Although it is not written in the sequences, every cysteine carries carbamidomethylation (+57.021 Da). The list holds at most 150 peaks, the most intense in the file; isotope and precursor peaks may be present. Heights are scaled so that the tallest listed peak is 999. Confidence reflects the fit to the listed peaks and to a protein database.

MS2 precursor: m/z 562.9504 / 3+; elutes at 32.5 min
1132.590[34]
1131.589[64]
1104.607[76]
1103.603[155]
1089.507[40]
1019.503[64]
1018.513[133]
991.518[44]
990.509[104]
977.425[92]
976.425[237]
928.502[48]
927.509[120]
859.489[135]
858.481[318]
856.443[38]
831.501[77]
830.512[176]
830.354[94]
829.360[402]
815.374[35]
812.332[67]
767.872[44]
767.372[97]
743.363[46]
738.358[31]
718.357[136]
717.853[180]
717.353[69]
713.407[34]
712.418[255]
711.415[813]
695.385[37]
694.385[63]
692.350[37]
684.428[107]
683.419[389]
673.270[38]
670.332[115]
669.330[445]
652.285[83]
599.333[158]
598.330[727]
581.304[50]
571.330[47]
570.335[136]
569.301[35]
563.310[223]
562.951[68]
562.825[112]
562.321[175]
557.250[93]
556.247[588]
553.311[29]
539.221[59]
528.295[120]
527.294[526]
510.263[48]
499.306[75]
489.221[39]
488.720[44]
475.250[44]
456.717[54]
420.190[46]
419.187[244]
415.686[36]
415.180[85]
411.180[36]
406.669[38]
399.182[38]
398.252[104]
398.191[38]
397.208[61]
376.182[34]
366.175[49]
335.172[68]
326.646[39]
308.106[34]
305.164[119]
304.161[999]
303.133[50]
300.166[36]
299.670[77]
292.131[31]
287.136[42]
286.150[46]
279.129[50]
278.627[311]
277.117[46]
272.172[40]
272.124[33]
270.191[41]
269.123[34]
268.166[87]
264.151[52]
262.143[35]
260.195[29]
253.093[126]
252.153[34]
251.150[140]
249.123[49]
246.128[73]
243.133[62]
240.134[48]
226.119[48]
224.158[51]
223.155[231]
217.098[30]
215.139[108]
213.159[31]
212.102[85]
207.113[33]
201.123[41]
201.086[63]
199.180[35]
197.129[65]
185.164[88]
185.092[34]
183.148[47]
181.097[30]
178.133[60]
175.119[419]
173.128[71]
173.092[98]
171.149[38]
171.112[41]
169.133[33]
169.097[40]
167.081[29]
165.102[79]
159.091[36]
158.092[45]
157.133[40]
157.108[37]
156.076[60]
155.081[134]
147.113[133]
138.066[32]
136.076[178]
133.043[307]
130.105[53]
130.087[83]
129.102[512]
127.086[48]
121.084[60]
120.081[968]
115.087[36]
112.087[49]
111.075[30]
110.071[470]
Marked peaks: y1 +R 175.119 | y2 +E 304.161 | y3 +D 419.187 | y4 +H 556.247 | y4(2+) 278.627 | y5 +L 669.330 | y5(2+) 335.172 | y6 +C 829.360 | y6(2+) 415.180 | y7 +F 976.425 | y7(2+) 488.720 | y8 +L 1089.507 | b2 +RI 270.191 | b3 +Q 398.252 | b4 +E 527.294 | b4(2+) 264.151 | b5 +A 598.330 | b5(2+) 299.670 | b6 +L 711.415 | b7 +F 858.481 | b8 +C 1018.513 | b9 +L 1131.589 | b11(2+) +HD 692.350 | y1-H2O 157.108 | y1-NH3 158.092 | y2-H2O 286.150 | y2-NH3 287.136 | y4-NH3 539.221 | y6-NH3 812.332 | y6-NH3(2+) 406.669 | b2-NH3(2+) 127.086 | b4-NH3 510.263 | b5-NH3 581.304 | b6-NH3 694.385 | a5 570.335 | a6 683.419 | a9 1103.603 | precursor(3+) 562.951 | int. EA-CO 173.092 | int. EA 201.086 | int. LH-CO 223.155 | int. LH 251.150 | int. HD 253.093 | int. FC 308.106 | int. LHD 366.175 | int. CLH 411.180 | immonium H 110.071 | immonium R-NH3 112.087 | immonium F 120.081 | immonium C(cam) 133.043 | immonium H+i 111.075 | immonium F+i 121.084 | int. LH-CO+i 224.158 | int. LH+i 252.153 | y4(2+)+i 279.129 | y2+i 305.164 | y6(2+)+i 415.686 | y3+i 420.190 | y7(2+)+i 489.221 | b4+i 528.295 | y4+i 557.250 | b5+i 599.333 | y5+i 670.332 | a6+i 684.428 | b6-NH3+i 695.385 | b6+i 712.418 | b7+i 859.489 | y7+i 977.425 | a9+i 1104.607 | b9+i 1132.590
Ranked matches:
1) RIQEALFCLHDER, probability 99%
Mods: only the fixed ones
Molecular formula: C72H115N23O22S
Error: -0.8 ppm
Explained intensity: 69%
Cleavages seen: 11 of 12
Neutral mass: 1685.829 Da

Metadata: Experimental condition: run type: standard. Precursors were fragmented using HCD. Source: synthetic peptides.